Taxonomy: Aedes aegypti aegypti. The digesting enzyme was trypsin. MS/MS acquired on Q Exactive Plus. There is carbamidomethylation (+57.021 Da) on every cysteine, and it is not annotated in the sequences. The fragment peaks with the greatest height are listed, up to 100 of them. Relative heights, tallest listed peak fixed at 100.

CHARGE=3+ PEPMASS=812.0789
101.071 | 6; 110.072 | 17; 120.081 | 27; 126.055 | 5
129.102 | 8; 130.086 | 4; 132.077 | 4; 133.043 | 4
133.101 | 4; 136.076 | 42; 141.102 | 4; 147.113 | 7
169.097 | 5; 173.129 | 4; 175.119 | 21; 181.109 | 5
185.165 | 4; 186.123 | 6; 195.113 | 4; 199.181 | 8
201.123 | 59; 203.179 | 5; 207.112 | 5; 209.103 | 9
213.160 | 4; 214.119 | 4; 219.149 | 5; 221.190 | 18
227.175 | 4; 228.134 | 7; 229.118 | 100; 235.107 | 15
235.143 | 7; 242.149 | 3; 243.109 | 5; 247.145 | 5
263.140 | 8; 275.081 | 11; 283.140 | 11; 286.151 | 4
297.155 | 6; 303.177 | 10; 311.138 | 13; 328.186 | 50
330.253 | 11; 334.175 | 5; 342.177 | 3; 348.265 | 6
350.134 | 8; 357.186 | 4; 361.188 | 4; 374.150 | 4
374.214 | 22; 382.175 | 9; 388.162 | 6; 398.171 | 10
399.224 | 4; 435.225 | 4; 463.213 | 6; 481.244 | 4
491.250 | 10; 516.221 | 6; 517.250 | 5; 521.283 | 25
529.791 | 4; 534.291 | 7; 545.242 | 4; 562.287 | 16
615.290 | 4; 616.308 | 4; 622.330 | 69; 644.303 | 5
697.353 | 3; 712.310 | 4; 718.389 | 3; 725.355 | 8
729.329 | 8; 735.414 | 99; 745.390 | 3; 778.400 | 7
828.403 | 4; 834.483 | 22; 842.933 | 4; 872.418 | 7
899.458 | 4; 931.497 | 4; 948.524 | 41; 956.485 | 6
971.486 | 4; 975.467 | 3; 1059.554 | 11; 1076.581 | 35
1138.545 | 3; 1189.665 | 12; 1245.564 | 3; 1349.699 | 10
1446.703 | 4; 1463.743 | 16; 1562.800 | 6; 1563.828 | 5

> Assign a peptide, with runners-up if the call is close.
#1 DLVYAYFVNCLQNVITFAQR (0.99)

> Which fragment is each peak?
y1 at 175.119, y2 at 303.177, y3 at 374.214, y4 at 521.283, y5 at 622.330, y6 at 735.414, y7 at 834.483, y8 at 948.524, y9 at 1076.581, y10 at 1189.665, y11 at 1349.699, y12 at 1463.743, y13 at 1562.800, b2 at 229.118, b3 at 328.186, b4 at 491.250, b5 at 562.287, b6 at 725.355, b7 at 872.418, b8 at 971.486, b10 at 1245.564, y2-17 at 286.151, y3-17 at 357.186, y6-17 at 718.389, y8-17 at 931.497, y9-17 at 1059.554, y9-18^2+ at 529.791, y12-17 at 1446.703, a2 at 201.123, a5 at 534.291, a6 at 697.353, internal LV-28 at 185.165, internal VN-28 at 186.123, internal YA-28 at 207.112, internal LV at 213.160, internal VN at 214.119, internal FV-28 at 219.149, internal YA at 235.107, internal VY-28 at 235.143, internal LQ at 242.149, internal QN at 243.109, internal FV at 247.145, internal VY at 263.140, internal NC at 275.081, internal YF at 311.138, internal VYA at 334.175, internal QNV at 342.177, internal FVN at 361.188, internal VNC at 374.150, internal AYF at 382.175, internal NCL at 388.162, internal YAY at 398.171, internal AYFV at 481.244, internal NCLQ at 516.221, internal YAYF at 545.242, Imm-Q at 101.071, Imm-F at 120.081, Imm-C(cam) at 133.043, Imm-Y at 136.076

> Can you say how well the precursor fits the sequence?
The theoretical value, m/z 812.0790, yields a relative error of -0.1 ppm.

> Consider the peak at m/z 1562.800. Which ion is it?
The signal at m/z 1562.800 is annotated y13: the last 13 residues (VNCLQNVITFAQR), charge 1+.

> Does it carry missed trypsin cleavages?
No missed sites.

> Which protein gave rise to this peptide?
Uncharacterized protein (5568834, A0A1S4EY14), residues 379 to 398; it is shared, with other genes numbering 1.